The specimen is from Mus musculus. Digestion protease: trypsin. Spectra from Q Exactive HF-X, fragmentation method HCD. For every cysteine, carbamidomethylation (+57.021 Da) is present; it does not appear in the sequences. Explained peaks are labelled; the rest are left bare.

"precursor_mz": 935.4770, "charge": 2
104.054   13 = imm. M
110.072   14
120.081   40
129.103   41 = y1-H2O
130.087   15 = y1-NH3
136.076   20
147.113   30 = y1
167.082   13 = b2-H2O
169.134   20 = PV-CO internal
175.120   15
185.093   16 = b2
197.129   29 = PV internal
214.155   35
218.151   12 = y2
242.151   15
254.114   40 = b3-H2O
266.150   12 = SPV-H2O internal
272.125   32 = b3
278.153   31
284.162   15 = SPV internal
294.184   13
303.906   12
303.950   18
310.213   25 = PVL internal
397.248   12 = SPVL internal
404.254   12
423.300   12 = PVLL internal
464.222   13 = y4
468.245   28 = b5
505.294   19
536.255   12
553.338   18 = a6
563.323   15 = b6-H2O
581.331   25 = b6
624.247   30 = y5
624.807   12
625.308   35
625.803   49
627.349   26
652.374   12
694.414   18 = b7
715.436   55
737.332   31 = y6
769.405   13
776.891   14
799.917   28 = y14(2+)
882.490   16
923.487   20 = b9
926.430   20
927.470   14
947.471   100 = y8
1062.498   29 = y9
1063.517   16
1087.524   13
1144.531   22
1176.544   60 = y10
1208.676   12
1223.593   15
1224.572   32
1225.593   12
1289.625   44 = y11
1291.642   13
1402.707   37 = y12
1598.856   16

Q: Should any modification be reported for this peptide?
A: No, there is none to report.

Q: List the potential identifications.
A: PSSPVLLNDPILCDMAK, almost certain

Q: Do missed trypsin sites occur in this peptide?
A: There are none.

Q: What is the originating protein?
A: Aldo-keto reductase family 1, member C19 (Akr1c19, G3X9Y6), residues 230 to 246.